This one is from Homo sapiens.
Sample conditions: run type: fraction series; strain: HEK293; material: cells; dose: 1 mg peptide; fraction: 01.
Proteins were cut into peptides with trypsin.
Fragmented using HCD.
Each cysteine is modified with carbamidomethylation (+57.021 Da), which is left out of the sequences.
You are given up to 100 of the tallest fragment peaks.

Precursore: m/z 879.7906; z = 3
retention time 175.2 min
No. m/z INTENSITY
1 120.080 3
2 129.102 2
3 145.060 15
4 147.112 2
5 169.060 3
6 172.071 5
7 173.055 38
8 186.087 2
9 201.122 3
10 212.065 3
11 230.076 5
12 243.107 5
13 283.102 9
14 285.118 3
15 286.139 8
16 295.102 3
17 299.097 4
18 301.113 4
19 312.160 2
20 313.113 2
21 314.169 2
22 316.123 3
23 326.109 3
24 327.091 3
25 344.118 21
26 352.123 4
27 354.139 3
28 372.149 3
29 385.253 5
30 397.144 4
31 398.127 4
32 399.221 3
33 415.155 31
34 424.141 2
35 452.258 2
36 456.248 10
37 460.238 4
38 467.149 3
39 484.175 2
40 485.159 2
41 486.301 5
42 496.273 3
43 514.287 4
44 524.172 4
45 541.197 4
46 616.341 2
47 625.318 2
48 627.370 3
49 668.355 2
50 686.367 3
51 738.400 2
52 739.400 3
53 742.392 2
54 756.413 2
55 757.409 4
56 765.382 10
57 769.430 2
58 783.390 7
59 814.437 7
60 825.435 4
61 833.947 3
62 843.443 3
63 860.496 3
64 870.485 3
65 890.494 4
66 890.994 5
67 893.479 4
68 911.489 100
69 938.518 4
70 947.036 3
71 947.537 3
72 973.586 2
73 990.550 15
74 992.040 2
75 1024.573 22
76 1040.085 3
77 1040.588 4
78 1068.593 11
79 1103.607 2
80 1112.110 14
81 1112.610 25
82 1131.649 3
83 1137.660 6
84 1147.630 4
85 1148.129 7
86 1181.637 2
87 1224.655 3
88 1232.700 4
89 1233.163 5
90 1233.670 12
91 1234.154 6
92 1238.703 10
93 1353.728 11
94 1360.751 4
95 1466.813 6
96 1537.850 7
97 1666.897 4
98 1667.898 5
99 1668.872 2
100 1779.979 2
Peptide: [Carbamyl]-EGNASGVSLLEALDTILPPTRPTDK, probability 99%
Monoisotopic mass: 2636.3657 Da
Backbone bonds with an ion: 21 of 24
From protein: Elongation factor 1-alpha 2 (EEF1A2, Q05639)
Protein's organism: Homo sapiens
Interpreted peaks: {"129.102": "y_1-H2O", "145.060": "a_1", "147.112": "y_1", "172.071": "GN internal", "173.055": "b_1", "186.087": "NA internal", "201.122": "SL internal", "212.065": "b_2-H2O", "230.076": "b_2", "243.107": "GNA internal", "314.169": "LEA internal", "316.123": "a_3", "326.109": "b_3-H2O", "327.091": "b_3-NH3", "344.118": "b_3", "397.144": "b_4-H2O", "398.127": "b_4-NH3", "415.155": "b_4", "452.258": "PPTR internal", "456.248": "y_8^2", "460.238": "y_4", "484.175": "b_5-H2O", "485.159": "b_5-NH3", "541.197": "b_6-H2O", "616.341": "y_5", "769.430": "y_14^2", "814.437": "y_7", "825.435": "y_15-NH3^2", "833.947": "y_15^2", "890.494": "y_16^2", "890.994": "y_16^2 13C", "893.479": "y_8-H2O", "911.489": "y_8", "938.518": "y_17-NH3^2", "947.036": "y_17^2", "947.537": "y_17^2 13C", "990.550": "y_18^2", "1024.573": "y_9", "1040.085": "y_19^2", "1040.588": "y_19^2 13C", "1068.593": "y_20^2", "1112.110": "y_21^2", "1112.610": "y_21^2 13C", "1137.660": "y_10", "1147.630": "y_22^2", "1148.129": "y_22^2 13C", "1224.655": "y_24-NH3^2", "1233.163": "y_24^2", "1233.670": "y_24^2 13C", "1238.703": "y_11", "1353.728": "y_12", "1466.813": "y_13", "1537.850": "y_14", "1666.897": "y_15", "1667.898": "y_15 13C", "1779.979": "y_16"}